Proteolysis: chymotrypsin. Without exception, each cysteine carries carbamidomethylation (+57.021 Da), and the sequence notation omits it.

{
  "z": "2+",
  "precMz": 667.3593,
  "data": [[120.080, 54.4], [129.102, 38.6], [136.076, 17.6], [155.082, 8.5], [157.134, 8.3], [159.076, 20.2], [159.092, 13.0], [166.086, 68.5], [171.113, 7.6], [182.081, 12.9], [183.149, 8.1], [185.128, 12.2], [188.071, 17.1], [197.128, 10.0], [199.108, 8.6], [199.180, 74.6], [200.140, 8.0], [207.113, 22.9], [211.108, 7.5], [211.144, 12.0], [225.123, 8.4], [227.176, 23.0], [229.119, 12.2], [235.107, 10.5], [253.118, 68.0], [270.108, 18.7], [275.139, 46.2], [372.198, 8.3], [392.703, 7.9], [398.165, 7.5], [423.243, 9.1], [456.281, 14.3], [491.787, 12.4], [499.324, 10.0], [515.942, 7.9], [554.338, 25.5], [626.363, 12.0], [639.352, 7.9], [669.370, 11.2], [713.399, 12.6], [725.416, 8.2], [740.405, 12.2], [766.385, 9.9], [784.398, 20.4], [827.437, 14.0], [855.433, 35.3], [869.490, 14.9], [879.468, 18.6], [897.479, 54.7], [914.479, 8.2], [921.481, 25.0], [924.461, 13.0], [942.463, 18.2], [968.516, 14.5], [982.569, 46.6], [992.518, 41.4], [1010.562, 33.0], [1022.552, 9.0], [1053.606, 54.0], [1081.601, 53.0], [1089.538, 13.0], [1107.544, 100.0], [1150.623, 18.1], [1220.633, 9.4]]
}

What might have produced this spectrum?
LLDAGRSPSLASF, 99%

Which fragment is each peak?
120.080	F immonium
157.134	int(LA-CO)
159.076	int(AS)
166.086	y1
185.128	int(LA)
199.180	a2
227.176	b2
229.119	int(LD)
235.107	y2-H2O
253.118	y2
372.198	int(AGRS)
626.363	b6
713.399	b7
869.490	a9
879.468	b9-H2O
897.479	b9
921.481	y9
982.569	a10
992.518	y10
1010.562	b10
1053.606	a11
1081.601	b11
1089.538	y11-H2O
1107.544	y11
1150.623	b12-H2O
1220.633	y12

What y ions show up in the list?
y1, y2, y9, y10, y11 and y12.

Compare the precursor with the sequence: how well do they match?
The error is +0.2 ppm, given a calculated m/z of 667.3592.

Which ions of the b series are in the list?
b2, b6, b7, b9, b10 and b11.

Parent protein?
Ubiquinone biosynthesis monooxygenase COQ6, mitochondrial (coq-6, O01884), residues 49 to 61.